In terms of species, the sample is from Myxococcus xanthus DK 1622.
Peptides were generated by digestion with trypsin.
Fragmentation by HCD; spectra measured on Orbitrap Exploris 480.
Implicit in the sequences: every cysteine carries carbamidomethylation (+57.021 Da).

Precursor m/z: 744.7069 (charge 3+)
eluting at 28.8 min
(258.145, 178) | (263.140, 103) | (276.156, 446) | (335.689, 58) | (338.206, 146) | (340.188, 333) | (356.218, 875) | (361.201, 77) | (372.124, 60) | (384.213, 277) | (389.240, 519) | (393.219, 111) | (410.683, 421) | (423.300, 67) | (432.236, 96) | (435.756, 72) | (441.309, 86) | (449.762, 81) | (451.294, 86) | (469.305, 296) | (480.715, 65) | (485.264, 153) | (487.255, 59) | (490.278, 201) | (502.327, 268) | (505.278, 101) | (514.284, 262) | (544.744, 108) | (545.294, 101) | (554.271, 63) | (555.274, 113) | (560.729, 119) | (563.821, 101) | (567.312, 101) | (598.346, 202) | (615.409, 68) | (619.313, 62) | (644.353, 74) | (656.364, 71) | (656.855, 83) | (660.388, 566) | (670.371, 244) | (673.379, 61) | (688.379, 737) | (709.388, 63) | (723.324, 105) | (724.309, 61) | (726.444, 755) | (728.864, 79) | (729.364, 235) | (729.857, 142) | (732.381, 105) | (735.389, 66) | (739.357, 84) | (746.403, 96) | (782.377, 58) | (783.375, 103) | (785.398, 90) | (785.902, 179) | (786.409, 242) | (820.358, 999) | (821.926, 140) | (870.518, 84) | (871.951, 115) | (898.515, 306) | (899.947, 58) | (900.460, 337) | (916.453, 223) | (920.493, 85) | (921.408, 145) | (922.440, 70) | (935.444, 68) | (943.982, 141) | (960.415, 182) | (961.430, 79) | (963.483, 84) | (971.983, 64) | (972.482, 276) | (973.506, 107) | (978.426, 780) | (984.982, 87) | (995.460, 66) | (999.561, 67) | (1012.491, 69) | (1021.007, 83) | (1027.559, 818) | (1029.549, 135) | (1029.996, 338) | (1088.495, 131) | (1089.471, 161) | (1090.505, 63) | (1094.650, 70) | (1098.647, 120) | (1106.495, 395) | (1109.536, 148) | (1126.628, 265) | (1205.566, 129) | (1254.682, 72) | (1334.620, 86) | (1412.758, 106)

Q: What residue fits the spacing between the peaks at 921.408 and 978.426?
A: With a residue mass of 57.021, glycine (G) matches the gap of 57.018.

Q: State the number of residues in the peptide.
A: Its length is 19 residues.

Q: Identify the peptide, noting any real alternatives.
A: RGIYPTPIEVQGTPCMAWR - 0.99

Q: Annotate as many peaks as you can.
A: 335.69 [b6-H2O++], 340.19 [int. PIE], 361.20 [y2], 384.21 [b7-H2O++], 393.22 [b7++], 410.68 [y6++], 432.24 [y3], 449.76 [b8++], 480.72 [y8-H2O++], 490.28 [b4], 505.28 [b9-H2O++], 514.28 [b9++], 544.74 [y9-H2O++], 563.82 [b10++], 567.31 [int. PIEVQ], 656.36 [b12++], 660.39 [a6], 670.37 [b6-H2O], 688.38 [b6], 746.40 [b14-H2O++], 820.36 [y6], 870.52 [a8], 898.52 [b8], 921.41 [y7], 960.42 [y8-H2O], 978.43 [y8], 999.56 [a9], 1027.56 [b9], 1030.00 [y18-NH3++], 1089.47 [y9-NH3], 1106.50 [y9], 1126.63 [b10], 1205.57 [y10], 1254.68 [b11], 1412.76 [b13]

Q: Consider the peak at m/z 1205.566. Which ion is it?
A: m/z 1205.566: y10, the last 10 residues (VQGTPCMAWR), charge 1+.

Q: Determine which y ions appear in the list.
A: y2, y3, y6, y7, y8, y9 and y10.

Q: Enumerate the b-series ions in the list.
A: b4, b6, b7, b8, b9, b10, b11, b12 and b13.

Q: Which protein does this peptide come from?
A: Cyclic nucleotide-binding domain protein (MXAN_6249, Q1CYZ5), residues 358 to 376.